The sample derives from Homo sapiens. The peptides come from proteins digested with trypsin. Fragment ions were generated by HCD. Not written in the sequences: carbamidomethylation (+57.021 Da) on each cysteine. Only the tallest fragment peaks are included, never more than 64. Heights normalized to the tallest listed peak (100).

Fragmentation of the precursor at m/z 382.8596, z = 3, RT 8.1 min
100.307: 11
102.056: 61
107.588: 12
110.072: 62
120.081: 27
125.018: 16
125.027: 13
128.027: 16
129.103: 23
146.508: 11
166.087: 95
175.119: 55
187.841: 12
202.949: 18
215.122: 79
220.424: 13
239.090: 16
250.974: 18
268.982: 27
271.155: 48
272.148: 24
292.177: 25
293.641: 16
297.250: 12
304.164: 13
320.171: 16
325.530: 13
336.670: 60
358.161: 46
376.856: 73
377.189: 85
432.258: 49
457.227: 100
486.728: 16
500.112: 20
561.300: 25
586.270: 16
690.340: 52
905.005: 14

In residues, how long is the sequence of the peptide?
It has 8 residues.

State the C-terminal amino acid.
Arginine (R)

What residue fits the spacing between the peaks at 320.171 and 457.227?
Observed difference: 137.056. Matching residue: histidine (H). Residue mass: 137.059.

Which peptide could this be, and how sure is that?
1. RYHEEKER - almost certain

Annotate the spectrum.
ion	m/z
imm E	102.056
imm H	110.072
y1	175.119
y4-H2O^2+	272.148
a2	292.177
b4^2+	293.641
y2	304.164
b2	320.171
y5-H2O^2+	336.670
b5^2+	358.161
prec-H2O^3+	376.856
prec-NH3^3+	377.189
y3	432.258
b3	457.227
b7^2+	486.728
y4	561.300
b4	586.270
y5	690.340

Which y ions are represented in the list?
y1, y2, y3, y4 and y5.